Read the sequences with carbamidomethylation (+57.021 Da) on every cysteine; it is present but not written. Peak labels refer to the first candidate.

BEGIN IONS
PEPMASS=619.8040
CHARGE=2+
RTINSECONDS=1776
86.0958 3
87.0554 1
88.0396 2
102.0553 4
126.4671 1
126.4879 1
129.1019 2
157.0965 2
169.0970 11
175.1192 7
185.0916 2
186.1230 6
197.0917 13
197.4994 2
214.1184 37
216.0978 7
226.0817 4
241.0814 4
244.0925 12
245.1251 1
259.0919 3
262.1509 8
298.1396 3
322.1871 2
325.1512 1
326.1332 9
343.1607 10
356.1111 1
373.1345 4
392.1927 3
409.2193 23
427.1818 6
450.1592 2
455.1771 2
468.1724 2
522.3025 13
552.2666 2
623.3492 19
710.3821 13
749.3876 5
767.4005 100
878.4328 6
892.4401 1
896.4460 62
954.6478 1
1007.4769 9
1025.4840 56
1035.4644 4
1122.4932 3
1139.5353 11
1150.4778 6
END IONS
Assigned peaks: 767.4005 [y7], 896.4460 [y8], 1025.4840 [y9], 214.1184 [b2], 409.2193 [y3], 623.3492 [y5], 197.0917 [b2-NH3], 710.3821 [y6], 522.3025 [y4], 244.0925 [int(NE)], 1139.5353 [y10], 343.1607 [b3], 326.1332 [b3-NH3], 1007.4769 [y9-H2O], 262.1509 [y2], 216.0978 [int(NE-CO)], 175.1192 [y1], 186.1230 [a2], 878.4328 [y8-H2O], 749.3876 [y7-H2O], 226.0817 [int(NE-H2O)], 373.1345 [int(NEE)], 241.0814 [int(EE-H2O)], 102.0553 [E immonium], 86.0958 [L/I immonium], 259.0919 [int(EE)], 392.1927 [y3-NH3], 455.1771 [b4-NH3], 87.0554 [N immonium], 325.1512 [b3-H2O], 245.1251 [y2-NH3]
Peptide call: VNEEGSTIFSR
Certainty: 99%
Modifications: none
Theoretical neutral mass: 1237.5939 Da
Mass error: -0.3 ppm
Intensity explained: 89%
Bonds covered: 10 of 10
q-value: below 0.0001
Source protein: NGG1 protein (SMACR_00331, A0A8S9A4C9)
Protein's organism: Sordaria macrospora
Neutral mass: 1237.593 Da

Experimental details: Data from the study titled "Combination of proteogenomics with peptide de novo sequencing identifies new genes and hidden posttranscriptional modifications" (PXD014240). The sample material stems from Sordaria macrospora. The sample: strain: R19027 (wild type); genotype: wild type; genome: PRJNA391581; material: mycelium; time: 7 days; medium: BMM liquid medium; method: trypsin digestion, pH 8. Proteins were proteolysed with trypsin.